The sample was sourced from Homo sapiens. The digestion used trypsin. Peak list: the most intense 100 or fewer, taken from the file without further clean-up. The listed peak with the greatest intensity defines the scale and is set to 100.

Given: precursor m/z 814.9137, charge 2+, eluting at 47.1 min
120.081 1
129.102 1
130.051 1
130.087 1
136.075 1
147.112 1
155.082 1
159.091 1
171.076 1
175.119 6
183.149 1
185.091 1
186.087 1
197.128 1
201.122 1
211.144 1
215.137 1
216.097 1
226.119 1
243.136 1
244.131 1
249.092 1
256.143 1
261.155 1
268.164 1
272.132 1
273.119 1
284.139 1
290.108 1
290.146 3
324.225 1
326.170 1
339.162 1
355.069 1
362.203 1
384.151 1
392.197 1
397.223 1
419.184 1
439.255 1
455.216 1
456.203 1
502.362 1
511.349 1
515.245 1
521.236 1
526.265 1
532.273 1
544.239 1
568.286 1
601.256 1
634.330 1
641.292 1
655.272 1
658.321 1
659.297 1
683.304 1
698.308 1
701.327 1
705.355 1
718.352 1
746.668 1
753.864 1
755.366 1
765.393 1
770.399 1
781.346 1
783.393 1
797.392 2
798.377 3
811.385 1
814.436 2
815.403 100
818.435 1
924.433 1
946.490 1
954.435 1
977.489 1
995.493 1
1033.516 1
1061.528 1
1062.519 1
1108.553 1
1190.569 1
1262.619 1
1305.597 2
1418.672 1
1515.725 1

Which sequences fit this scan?
LPIDEN(deam)QLALEMNK
How sure: 90%
Competing matches: LPIDENQ(deam)LALEMNK - 5%
These differ only in where the modification sits.

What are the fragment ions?
129.102 is y1-H2O, 130.087 is y1-NH3, 147.112 is y1, 183.149 is a2, 211.144 is b2, 244.131 is y2-NH3, 261.155 is y2, 324.225 is b3, 326.170 is int(PID), 392.197 is y3, 439.255 is b4, 521.236 is y4, 568.286 is b5, 634.330 is y5, 701.327 is y12-NH3++, 705.355 is y6, 811.385 is b7, 818.435 is y7, 946.490 is y8, 977.489 is b9-H2O, 995.493 is b9, 1061.528 is y9, 1190.569 is y10, 1305.597 is y11, 1418.672 is y12, 1515.725 is y13

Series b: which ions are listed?
b2, b3, b4, b5, b7 and b9.

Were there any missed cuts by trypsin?
It has none.

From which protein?
Neprilysin (MME, P08473), residues 262 to 275.

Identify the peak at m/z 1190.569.
The ion y10 accounts for m/z 1190.569: the last 10 residues (ENQLALEMNK), charge 1+.